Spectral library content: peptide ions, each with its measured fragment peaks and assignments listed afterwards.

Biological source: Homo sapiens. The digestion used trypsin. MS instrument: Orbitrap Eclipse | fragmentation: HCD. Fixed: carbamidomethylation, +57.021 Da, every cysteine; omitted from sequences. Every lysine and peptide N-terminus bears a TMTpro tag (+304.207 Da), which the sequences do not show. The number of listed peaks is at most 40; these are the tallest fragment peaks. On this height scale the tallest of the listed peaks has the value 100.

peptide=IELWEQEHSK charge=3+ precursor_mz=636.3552
110.071 41 imm H
112.536 8
125.388 7
140.568 7
140.572 6
149.218 7
158.688 7
159.091 56 imm W
180.551 7
181.606 9
181.613 43
187.086 7
207.221 6
221.103 7
230.170 14
240.098 12 int(EQ-H2O)
258.108 8 int(EQ)
299.102 6
305.214 23 whole tag
329.204 16 y3-H2O++
338.209 33 y3++
390.304 14 a1
393.724 9 y4-H2O++
418.298 34 b1
451.320 45 y1
538.352 100 y2
547.341 74 b2
632.429 14 a3
660.425 100 b3
675.410 32 y3
804.452 14 y4
818.511 8 a4
846.500 35 b4
873.459 6
873.963 8
875.467 7
975.546 35 b5
1103.605 17 b6
1232.646 18 b7
1247.635 6 y7
Certainty: 0.99

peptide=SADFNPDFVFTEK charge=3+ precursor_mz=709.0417
120.081 51 imm F
181.612 14
185.092 8 int(PD-CO)
213.087 70 int(PD)
219.149 6
230.170 8
233.180 4
262.118 8 int(FN)
293.077 5
305.214 10 whole tag
314.150 8
327.130 5 int(NPD)
332.160 10
360.155 19 int(PDF)
388.288 4
392.247 9 b1
413.218 5
451.320 43 y1
463.283 10 b2
517.741 17
562.352 4 y2-H2O
577.277 6
578.310 66 b3
580.362 27 y2
590.383 5
681.410 34 y3
689.876 6
697.383 7 a4
698.882 5
725.378 44 b4
742.404 5
810.468 5 y4-H2O
811.426 10 a5
822.395 5 b5-NH3
828.478 32 y4
838.418 5
839.421 100 b5
927.546 4 y5
1051.500 33 b7
1198.568 6 b8
Certainty: 0.99

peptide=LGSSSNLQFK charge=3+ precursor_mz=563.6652
120.080 19 imm F
136.075 7
181.608 11
181.615 6
202.082 6 int(SN)
230.170 14
231.112 10
233.180 6
267.682 8
270.144 12
305.214 24 whole tag
307.185 6
316.190 8
341.695 8
350.701 9
354.721 12
388.288 8
390.303 8 a1
404.282 10
418.298 30 b1
450.317 6
451.319 100 y1
475.319 31 b2
482.275 10
517.366 8
534.357 10 a3
544.341 14 b3-H2O
598.388 87 y2
630.451 9
631.373 22 b4-H2O
649.384 30 b4
708.426 9 a5
709.420 21 y3-NH3
718.405 28 b5-H2O
726.446 16 y3
736.416 27 b5
822.463 12 a6
832.448 9 b6-H2O
850.458 83 b6
963.544 7 b7
Certainty: 0.99

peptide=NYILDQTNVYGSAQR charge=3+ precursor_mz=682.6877
136.075 13 imm Y
159.091 4
169.096 5
175.118 17 y1
181.607 6
181.614 7
186.123 5
212.102 6
216.097 8 int(TN)
229.117 7 int(LD)
244.092 12 int(DQ)
286.150 7 y2-NH3
298.139 5
303.176 4 y2
305.213 4 whole tag
327.129 11
348.205 11
395.191 6
419.256 32 b1
451.318 6
461.245 7 y4
518.266 39 y5
554.324 21 a2
565.332 10
567.808 4
582.319 100 b2
664.305 5 y6-NH3
667.407 11 a3
695.403 75 b3
733.403 4
776.408 6
780.398 19 y7
808.486 34 b4
894.440 29 y8
923.512 25 b5
995.487 17 y9
1051.571 9 b6
1106.519 5 y10-NH3
1123.545 5 y10
1238.573 6 y11
Certainty: 0.99

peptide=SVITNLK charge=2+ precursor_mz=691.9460
136.076 21
175.119 14
181.608 27
227.103 12
230.170 63
232.177 17
233.180 21
247.129 13
305.214 61 whole tag
323.225 12
364.251 15 a1
376.288 11
388.288 16
392.246 79 b1
404.283 12
418.298 13
434.257 15
451.320 100 y1
463.320 21 a2
473.304 12 b2-H2O
491.315 81 b2
508.341 11
564.313 12
564.404 32 y2
576.404 16 a3
604.399 69 b3
678.447 36 y3
705.446 34 b4
779.494 53 y4
801.479 14 b5-H2O
819.490 44 b5
892.578 21 y5
932.573 35 b6
993.447 16
1078.678 15
1221.749 16
1222.747 50
1225.756 32
1226.761 41
1227.765 41
Certainty: 0.99

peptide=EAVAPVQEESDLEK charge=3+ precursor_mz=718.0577
169.133 9 int(PV-CO)
181.610 8
197.128 7 int(PV)
230.169 7
241.081 9
258.107 8 int(QE)
305.213 6 whole tag
325.186 17 int(PVQ)
338.202 5
369.139 4
386.728 7
393.687 6
434.255 9 b1
451.318 40 y1
454.228 8 int(PVQE)
458.208 5
466.722 5
505.292 18 b2
522.237 5
562.350 6 y2-H2O
564.812 5
576.365 6 a3
580.360 38 y2
604.360 44 b3
647.402 4 a4
674.395 6
675.397 100 b4
688.371 5
693.444 14 y3
772.449 5 b5
808.470 9 y4
843.522 4 a6
871.517 23 b6
895.501 11 y5
999.575 8 b7
1273.666 7
1274.667 11
1277.678 6
1278.682 6
1279.686 10
Certainty: 0.99